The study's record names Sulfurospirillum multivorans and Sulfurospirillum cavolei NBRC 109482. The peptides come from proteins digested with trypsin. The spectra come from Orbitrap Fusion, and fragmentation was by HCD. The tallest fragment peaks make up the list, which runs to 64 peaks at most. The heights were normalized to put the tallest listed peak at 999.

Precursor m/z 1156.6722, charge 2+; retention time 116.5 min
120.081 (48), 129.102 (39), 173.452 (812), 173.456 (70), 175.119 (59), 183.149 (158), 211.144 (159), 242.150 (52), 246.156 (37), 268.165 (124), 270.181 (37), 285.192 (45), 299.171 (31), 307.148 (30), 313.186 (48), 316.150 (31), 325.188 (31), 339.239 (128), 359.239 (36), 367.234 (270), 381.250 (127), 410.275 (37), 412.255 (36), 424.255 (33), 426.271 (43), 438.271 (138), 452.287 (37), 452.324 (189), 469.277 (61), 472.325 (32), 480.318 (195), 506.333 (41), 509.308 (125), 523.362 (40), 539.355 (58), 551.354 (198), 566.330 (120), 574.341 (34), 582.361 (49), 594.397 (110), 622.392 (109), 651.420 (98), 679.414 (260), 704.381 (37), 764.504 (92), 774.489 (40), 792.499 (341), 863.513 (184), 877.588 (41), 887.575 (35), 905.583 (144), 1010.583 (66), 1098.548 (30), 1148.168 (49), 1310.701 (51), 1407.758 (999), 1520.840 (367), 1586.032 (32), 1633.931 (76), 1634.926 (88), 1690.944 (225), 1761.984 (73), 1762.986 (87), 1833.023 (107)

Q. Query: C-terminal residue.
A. That is arginine (R).

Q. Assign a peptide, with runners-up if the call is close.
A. LPIGVAAGILPWNFPFFLIAR - firm, 99%

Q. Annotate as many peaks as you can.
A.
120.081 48 Imm-F
129.102 39 n/a
173.452 812 n/a
173.456 70 n/a
175.119 59 y1
183.149 158 a2
211.144 159 b2
242.150 52 internal-VAA
246.156 37 y2
268.165 124 internal-PIG
270.181 37 internal-IGV
285.192 45 n/a
299.171 31 internal-GVAA
307.148 30 n/a
313.186 48 internal-AAGI
316.150 31 n/a
325.188 31 n/a
339.239 128 n/a
359.239 36 y3
367.234 270 internal-PIGV
381.250 127 b4
410.275 37 n/a
412.255 36 n/a
424.255 33 n/a
426.271 43 n/a
438.271 138 internal-PIGVA
452.287 37 n/a
452.324 189 a5
469.277 61 n/a
472.325 32 y4
480.318 195 b5
506.333 41 n/a
509.308 125 internal-PIGVAA
523.362 40 a6
539.355 58 n/a
551.354 198 b6
566.330 120 n/a
574.341 34 n/a
582.361 49 n/a
594.397 110 a7
622.392 109 b7
651.420 98 a8
679.414 260 b8
704.381 37 y11^2
764.504 92 a9
774.489 40 b9-18
792.499 341 b9
863.513 184 y7
877.588 41 a10
887.575 35 b10-18
905.583 144 b10
1010.583 66 y8
1098.548 30 n/a
1148.168 49 n/a
1310.701 51 y10
1407.758 999 y11
1520.840 367 y12
1586.032 32 n/a
1633.931 76 y13
1634.926 88 y13 iso1
1690.944 225 y14
1761.984 73 y15
1762.986 87 y15 iso1
1833.023 107 y16

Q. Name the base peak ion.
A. m/z 1407.758 corresponds to y11, i.e. the last 11 residues (PWNFPFFLIAR), charge 1+.

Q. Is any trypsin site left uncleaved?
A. None.

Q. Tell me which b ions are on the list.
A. b2, b4, b5, b6, b7, b8, b9 and b10.

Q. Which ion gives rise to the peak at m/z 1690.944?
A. That's y14 at m/z 1690.944, in other words the last 14 residues (GILPWNFPFFLIAR), charge 1+.